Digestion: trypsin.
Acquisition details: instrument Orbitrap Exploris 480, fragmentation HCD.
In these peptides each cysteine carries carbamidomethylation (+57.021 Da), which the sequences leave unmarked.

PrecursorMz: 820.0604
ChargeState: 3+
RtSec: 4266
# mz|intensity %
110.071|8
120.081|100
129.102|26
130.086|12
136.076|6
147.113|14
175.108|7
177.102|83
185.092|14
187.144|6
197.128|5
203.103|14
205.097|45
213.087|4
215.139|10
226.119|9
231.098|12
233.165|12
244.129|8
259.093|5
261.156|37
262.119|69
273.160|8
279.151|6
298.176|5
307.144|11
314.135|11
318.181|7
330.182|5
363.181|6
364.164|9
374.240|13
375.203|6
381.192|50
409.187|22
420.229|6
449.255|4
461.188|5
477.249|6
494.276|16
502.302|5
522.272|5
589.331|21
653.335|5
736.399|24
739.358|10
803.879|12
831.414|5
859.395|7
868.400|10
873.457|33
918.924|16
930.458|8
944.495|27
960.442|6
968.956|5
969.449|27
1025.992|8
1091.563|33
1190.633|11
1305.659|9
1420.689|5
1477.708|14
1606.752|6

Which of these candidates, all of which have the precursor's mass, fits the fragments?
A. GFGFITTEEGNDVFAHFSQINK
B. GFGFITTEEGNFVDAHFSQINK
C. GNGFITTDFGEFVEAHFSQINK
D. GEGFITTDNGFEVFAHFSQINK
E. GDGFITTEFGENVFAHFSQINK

Result: A, GFGFITTEEGNDVFAHFSQINK. How many b and y ions does each candidate match? 17 for A, 15 for B, 8 for C, 10 for D and 10 for E.

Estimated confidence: near certain, 99%
Peak identities:
ion	m/z
y1	147.113
y2	261.156
y3	374.240
y4	502.302
y5	589.331
y6	736.399
y7	873.457
y8	944.495
y9	1091.563
y10	1190.633
y11	1305.659
y11++	653.335
y17++	968.956
b2	205.097
b3	262.119
b4	409.187
b5	522.272
y1-H2O	129.102
y1-NH3	130.086
y2-NH3	244.129
y15-NH3++	859.395
y17-NH3++	960.442
a2	177.102
a4	381.192
a5	494.276
TT-CO internal	175.108
TT-H2O internal	185.092
IT-CO internal	187.144
IT-H2O internal	197.128
TT internal	203.103
TE-H2O internal	213.087
IT internal	215.139
TE internal	231.098
EE internal	259.093
GFI internal	318.181
TTEE internal	461.188
immonium H	110.071
immonium F	120.081